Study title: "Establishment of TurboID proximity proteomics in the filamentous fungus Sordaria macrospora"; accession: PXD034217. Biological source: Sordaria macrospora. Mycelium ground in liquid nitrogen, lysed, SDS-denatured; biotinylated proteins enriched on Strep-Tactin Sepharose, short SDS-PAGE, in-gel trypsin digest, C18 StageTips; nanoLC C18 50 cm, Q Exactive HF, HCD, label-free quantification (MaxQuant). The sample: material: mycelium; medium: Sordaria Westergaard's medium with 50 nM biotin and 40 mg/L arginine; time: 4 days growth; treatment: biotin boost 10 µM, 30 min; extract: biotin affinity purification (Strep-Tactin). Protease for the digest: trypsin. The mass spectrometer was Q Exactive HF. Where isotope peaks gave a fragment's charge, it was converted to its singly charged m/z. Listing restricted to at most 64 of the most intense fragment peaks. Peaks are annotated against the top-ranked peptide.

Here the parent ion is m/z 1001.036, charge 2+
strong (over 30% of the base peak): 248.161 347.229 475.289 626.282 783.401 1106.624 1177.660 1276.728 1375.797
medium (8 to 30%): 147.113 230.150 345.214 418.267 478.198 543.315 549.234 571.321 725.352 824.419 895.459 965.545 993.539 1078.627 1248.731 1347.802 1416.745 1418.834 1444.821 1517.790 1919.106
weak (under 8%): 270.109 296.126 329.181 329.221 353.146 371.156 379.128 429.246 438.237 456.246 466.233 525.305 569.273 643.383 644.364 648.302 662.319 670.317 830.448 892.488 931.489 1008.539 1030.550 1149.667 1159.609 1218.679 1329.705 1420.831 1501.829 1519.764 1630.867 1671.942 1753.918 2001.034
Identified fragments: 147.113 (y1 +K), 248.161 (y2 +T), 347.229 (y3 +V), 418.267 (y4 +A), 475.289 (y5 +G), 626.282 (y6 +C(triox)), 725.352 (y7 +V), 824.419 (y8 +V), 895.459 (y9 +A), 1008.539 (y10 +L), 1218.679 (y12 +PI), 571.321 (b5), 783.401 (b7 +PD), 993.539 (b9 +PI), 1106.624 (b10 +L), 1177.660 (b11 +A), 1276.728 (b12 +V), 1375.797 (b13 +V), 1753.918 (b17), 230.150 (y2-H2O), 329.221 (y3-H2O), 965.545 (a9), 1078.627 (a10), 1149.667 (a11), 1248.731 (a12), 1347.802 (a13), 329.181 (int. GAVT), 379.128 (int. VC(triox)GA)
Top hit: LTAERPDPILAVVC(triox)GAVTK
Probability: 0.90
Next best: none in contention
PTMs: trioxidation on C14; Molecular formula: C86H149N23O29S; Theoretical neutral mass: 2000.0612 Da; Matched intensity: 78%; From protein: Biotin carboxylase (SMACR_09567, A0A8S8ZG96); Protein's organism: Sordaria macrospora; Observed mass: 2000.057 Da